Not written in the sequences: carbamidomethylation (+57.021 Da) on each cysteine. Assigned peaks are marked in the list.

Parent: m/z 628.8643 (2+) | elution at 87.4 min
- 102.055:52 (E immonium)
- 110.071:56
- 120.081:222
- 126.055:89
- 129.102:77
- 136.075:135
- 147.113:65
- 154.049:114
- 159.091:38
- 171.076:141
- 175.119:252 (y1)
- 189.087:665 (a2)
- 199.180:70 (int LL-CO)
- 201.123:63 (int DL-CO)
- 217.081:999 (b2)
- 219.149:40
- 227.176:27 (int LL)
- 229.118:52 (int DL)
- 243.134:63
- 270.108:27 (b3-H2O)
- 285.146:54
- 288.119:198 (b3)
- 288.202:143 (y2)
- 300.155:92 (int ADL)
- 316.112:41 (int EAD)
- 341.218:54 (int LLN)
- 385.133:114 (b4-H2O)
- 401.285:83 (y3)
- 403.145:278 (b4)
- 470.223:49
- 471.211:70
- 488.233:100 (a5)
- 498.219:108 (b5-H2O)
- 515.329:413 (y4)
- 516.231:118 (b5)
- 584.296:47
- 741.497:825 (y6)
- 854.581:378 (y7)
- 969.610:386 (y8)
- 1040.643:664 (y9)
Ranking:
- SEADLLLNLLR (0.99)
Formula: C55H97N15O18
Theoretical neutral mass: 1255.7136 Da
Share of listed intensity explained: 83%
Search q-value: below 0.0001
Protein: Proteasome inhibitor PI31 subunit (100122261, A0A7M7G7Z4)
Protein's organism: Nasonia vitripennis
Measured neutral mass: 1255.714 Da
Stretches of unproven order: S1-E2

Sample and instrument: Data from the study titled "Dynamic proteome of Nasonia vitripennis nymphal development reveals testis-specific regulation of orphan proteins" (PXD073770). The sample originates from Nasonia vitripennis. Protease used: trypsin. The instrument was Q Exactive HF.